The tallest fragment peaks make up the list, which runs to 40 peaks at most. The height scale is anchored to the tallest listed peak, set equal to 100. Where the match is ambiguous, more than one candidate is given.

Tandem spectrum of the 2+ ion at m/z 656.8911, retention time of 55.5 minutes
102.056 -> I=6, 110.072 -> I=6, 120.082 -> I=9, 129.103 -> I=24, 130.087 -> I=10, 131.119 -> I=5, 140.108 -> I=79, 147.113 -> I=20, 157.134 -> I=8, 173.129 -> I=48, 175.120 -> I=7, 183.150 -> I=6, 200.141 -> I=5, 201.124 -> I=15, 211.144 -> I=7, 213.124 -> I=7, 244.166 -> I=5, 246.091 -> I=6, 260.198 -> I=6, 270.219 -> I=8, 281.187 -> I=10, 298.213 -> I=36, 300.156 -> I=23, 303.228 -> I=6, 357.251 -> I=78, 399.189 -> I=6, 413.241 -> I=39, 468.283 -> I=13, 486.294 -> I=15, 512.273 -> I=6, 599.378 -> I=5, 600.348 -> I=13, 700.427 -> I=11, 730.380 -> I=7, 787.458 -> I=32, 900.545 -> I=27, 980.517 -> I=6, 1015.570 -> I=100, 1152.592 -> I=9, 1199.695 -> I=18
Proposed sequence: IK(+56.03)DLSTIEPLK (confidence 0.90)
Calculated monoisotopic mass: 1311.7650 Da; Matched intensity: 76%; Bonds covered: 10 of 10; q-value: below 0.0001; Neutral mass: 1311.768 Da
Labelled peaks: 102.056 -> immonium E | 129.103 -> y(1)-H2O | 130.087 -> y(1)-NH3 | 147.113 -> y(1) | 173.129 -> internal LS-CO | 183.150 -> internal PL-CO | 201.124 -> internal LS | 211.144 -> internal PL | 260.198 -> y(2) | 270.219 -> a(2) | 281.187 -> b(2)-NH3 | 298.213 -> b(2) | 300.156 -> internal K(+56.03)D | 357.251 -> y(3) | 413.241 -> b(3) | 468.283 -> y(4)-H2O | 486.294 -> y(4) | 599.378 -> y(5) | 600.348 -> y(10)^2+ | 700.427 -> y(6) | 787.458 -> y(7) | 900.545 -> y(8) | 1015.570 -> y(9) | 1199.695 -> y(10)

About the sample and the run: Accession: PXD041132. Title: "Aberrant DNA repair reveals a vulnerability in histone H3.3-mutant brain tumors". The analysed material came from Homo sapiens. Recorded for this sample: strain: U2OS; material: cells (histone gel bands from total extract). Protein digestion was performed with trypsin. Which instrument and fragmentation? Q Exactive HF and HCD.